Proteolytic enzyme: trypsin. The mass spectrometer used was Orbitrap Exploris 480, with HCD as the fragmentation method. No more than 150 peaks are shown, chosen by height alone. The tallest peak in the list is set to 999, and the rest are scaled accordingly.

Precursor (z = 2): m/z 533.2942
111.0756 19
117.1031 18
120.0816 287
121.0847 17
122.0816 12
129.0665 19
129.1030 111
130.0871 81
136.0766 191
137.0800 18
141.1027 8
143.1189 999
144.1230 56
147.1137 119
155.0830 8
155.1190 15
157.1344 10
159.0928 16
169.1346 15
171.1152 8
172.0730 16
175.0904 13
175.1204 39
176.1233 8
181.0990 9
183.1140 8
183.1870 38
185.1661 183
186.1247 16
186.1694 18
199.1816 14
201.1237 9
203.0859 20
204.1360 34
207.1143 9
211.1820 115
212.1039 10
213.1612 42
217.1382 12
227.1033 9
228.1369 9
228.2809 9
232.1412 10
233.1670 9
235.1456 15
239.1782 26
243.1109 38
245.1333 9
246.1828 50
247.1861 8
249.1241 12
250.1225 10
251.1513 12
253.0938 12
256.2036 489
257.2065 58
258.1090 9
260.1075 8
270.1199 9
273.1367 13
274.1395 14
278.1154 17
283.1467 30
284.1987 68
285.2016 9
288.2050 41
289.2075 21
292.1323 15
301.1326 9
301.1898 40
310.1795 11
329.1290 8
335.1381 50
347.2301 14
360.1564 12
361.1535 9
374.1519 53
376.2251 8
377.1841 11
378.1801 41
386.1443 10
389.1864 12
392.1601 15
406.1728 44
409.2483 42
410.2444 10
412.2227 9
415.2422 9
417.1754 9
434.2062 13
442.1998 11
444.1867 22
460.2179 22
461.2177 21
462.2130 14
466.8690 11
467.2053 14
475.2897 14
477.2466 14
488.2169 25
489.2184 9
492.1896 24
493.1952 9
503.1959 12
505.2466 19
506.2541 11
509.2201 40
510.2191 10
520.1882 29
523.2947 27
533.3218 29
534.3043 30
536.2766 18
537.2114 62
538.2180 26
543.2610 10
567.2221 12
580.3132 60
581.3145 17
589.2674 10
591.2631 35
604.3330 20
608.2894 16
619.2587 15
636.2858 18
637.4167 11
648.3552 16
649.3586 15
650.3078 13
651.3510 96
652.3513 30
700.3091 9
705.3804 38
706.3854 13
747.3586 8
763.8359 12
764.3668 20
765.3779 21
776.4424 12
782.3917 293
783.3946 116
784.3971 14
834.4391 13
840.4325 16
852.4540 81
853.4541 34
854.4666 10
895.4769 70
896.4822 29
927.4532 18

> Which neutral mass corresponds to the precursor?
That works out to 1064.574 Da: (m/z − 1.00728) × 2.

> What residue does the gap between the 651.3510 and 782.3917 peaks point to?
Peak-to-peak difference 131.0407; matches methionine (M), residue mass 131.0405.

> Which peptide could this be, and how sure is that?
[Carbamidomethyl]-LIMAGNYVK (high, 90%)

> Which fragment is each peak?
AG internal = 129.0665; y1-H2O+ = 129.1030; y1-NH3+ = 130.0871; imm. Y = 136.0766; imm. Y M+1 = 137.0800; a1+ = 143.1189; a1+ M+1 = 144.1230; y1+ = 147.1137; b1+ = 171.1152; GN internal = 172.0730; MA-CO internal = 175.0904; MA internal = 203.0859; IM-CO internal = 217.1382; AGN internal = 243.1109; IM internal = 245.1333; y2+ = 246.1828; y2+ M+1 = 247.1861; NY-CO internal = 250.1225; a2+ = 256.2036; a2+ M+1 = 257.2065; MAG internal = 260.1075; NY internal = 278.1154; b2+ = 284.1987; b2+ M+1 = 285.2016; GNY internal = 335.1381; MAGN internal = 374.1519; NYV internal = 377.1841; AGNY internal = 406.1728; y3+ = 409.2483; b3+ = 415.2422; GNYV internal = 434.2062; y4+ = 523.2947; y5+ = 580.3132; y5+ M+1 = 581.3145; y6+ = 651.3510; y6+ M+1 = 652.3513; y7+ = 782.3917; y7+ M+1 = 783.3946; y7+ M+2 = 784.3971; y8+ = 895.4769; y8+ M+1 = 896.4822

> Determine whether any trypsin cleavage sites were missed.
No site was missed.

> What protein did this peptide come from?
Low molecular mass lipoprotein PBMHPC-23 (P09338), residues 106 to 114 (not unique: other genes encoding it, 4).

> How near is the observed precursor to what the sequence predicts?
Computed m/z 533.2917, giving +4.7 ppm error.

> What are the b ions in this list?
b1, b2 and b3.